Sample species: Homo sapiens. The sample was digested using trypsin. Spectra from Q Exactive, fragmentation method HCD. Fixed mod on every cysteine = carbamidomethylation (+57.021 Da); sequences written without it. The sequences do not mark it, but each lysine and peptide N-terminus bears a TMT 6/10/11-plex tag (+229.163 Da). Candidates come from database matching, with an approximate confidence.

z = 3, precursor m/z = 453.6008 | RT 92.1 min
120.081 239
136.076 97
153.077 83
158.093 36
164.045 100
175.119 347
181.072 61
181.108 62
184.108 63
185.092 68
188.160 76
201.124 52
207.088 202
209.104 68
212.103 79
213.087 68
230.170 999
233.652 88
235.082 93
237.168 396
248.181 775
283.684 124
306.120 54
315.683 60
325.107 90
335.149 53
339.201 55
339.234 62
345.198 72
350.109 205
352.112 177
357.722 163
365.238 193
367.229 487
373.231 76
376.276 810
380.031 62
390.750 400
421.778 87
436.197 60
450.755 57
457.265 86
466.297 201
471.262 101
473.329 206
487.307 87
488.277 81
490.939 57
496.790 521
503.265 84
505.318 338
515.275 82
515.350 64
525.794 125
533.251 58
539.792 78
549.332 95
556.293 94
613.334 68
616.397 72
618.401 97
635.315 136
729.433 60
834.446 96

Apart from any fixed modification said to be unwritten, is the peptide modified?
Yes, it carries oxidation on M3.

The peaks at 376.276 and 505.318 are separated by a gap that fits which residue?
The interval measures 129.042 and matches glutamate (E), residue mass 129.043.

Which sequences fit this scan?
HVM[Oxidation]QLEK (prob. 99%)

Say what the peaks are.
mz,ion
230.170,intact tag
233.652,b2++
339.234,a1
367.229,b1
376.276,y1
466.297,b2
487.307,y2-H2O
488.277,y6-NH3++
496.790,y6++
505.318,y2
549.332,b3-CH4SO
613.334,b3
618.401,y3
729.433,y4-NH3

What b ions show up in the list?
b1, b2 and b3.

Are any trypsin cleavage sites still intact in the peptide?
It has none.

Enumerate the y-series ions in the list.
y1, y2, y3 and y6.